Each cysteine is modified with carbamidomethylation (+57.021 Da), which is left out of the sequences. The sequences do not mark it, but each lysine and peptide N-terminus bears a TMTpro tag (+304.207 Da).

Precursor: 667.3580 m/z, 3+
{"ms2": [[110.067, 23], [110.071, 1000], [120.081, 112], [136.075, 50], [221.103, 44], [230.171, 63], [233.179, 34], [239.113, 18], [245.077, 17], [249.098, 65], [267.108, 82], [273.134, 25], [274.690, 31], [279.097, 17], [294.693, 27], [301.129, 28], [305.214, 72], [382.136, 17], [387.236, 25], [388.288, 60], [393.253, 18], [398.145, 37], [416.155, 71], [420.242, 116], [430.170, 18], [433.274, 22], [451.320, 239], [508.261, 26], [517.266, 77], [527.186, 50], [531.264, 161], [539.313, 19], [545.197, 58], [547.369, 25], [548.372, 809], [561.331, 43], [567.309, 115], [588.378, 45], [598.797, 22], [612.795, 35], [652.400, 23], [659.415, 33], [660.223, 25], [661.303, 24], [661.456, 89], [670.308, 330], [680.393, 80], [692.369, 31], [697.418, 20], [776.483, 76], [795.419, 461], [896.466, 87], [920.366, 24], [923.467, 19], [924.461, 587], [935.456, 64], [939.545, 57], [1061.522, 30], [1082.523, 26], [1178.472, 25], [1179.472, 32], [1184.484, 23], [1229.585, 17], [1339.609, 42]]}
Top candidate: DFLDEHYDIPK
Match probability: 99%
Calculated mass: 1999.0548 Da; Precursor error: -1.3 ppm; Explained intensity: 84%; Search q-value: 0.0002; Protein match: SHC SH2 domain-binding protein 1 (SHCBP1, Q8NEM2); Residues: 518-528; Organism: Homo sapiens; Precursor neutral mass: 1999.052 Da; Order not shown by the fragments: none
Fragment annotation: imm. H (110.071), y(2) (548.372), b(5) (924.461), b(4) (795.419), b(8)^2 (670.308), y(1) (451.320), b(6)^2 (531.264), b(1) (420.242), b(2) (567.309), imm. F (120.081), y(3) (661.456), a(5) (896.466), int(EH) (267.108), b(3) (680.393), y(4) (776.483), tag ion (305.214), int(HYD) (416.155), int(EH-18) (249.098), int(DEHY) (545.197), y(5) (939.545), imm. Y (136.075), b(8) (1339.609), b(7)^2 (612.795), y(2)^2 (274.690), b(6) (1061.522), int(HY) (301.129), int(HY-28) (273.134), b(8)-18^2 (661.303), a(3) (652.400), a(2) (539.313), int(EHY) (430.170), int(EH-28) (239.113), int(DEH) (382.136), int(DE) (245.077), int(YD) (279.097)

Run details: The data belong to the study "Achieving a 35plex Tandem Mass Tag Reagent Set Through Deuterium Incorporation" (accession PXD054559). Organism of origin: Homo sapiens. Conditions of this sample: material: cells. Proteins were cut into peptides with trypsin. The data were collected using HCD fragmentation.